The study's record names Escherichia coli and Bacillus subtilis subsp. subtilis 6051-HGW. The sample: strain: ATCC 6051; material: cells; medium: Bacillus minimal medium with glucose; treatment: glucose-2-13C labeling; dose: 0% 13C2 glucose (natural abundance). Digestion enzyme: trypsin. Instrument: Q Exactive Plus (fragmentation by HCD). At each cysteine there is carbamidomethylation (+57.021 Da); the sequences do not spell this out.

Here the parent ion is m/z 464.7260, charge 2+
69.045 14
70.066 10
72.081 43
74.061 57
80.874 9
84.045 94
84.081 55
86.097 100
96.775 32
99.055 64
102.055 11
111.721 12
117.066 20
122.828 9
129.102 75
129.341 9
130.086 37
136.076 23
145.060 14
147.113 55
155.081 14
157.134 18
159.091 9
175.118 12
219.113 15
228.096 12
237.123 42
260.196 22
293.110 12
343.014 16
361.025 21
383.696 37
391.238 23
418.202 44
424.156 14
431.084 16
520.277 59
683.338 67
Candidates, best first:
  GSTYEMLK	99%
Modified residues: none; Explained intensity: 64%; Backbone bonds with an ion: 6 of 7; Protein: Oligopeptide-binding protein AppA (appA, P42061); Position in protein: 143-150; Taxon: Bacillus subtilis; Precursor neutral mass: 927.437 Da
Marked peaks: 147.113 -> y1 | 260.196 -> y2 | 391.238 -> y3 | 520.277 -> y4 | 683.338 -> y5 | 145.060 -> b2 | 129.102 -> y1-H2O | 130.086 -> y1-NH3 | 383.696 -> y6-H2O²⁺ | 228.096 -> b3-H2O | 117.066 -> a2 | 74.061 -> T immonium | 84.045 -> E-H2O immonium | 84.081 -> K-NH3 immonium | 86.097 -> L/I immonium | 102.055 -> E immonium | 136.076 -> Y immonium